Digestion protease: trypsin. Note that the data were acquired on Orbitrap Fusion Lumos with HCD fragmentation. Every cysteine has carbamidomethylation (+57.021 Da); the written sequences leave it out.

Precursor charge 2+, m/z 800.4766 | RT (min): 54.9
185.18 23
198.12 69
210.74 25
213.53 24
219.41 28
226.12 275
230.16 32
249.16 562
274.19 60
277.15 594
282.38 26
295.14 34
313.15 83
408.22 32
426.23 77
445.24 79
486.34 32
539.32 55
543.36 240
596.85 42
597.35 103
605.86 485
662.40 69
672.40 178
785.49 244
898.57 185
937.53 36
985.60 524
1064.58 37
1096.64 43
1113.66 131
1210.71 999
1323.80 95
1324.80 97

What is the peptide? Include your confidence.
LYLPQSLLEGLVVR
Reliability: almost certain

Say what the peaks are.
y11 = 1210.71; b2 = 277.15; a2 = 249.16; y9 = 985.60; y11^2 = 605.86; int PQ = 226.12; y7 = 785.49; y5 = 543.36; y8 = 898.57; y6 = 672.40; y10 = 1113.66; y12+i = 1324.80; y12 = 1323.80; int PQS = 313.15; int LPQS = 426.23; y12^2 = 662.40; int PQ-28 = 198.12; y2 = 274.19; int PQSLL = 539.32; y10-17 = 1096.64; y11-18^2 = 596.85; int PQS-18 = 295.14; y4 = 486.34

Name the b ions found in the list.
b2.

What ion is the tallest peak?
That peak, m/z 1210.71, is y11: the last 11 residues (PQSLLEGLVVR), charge 1+.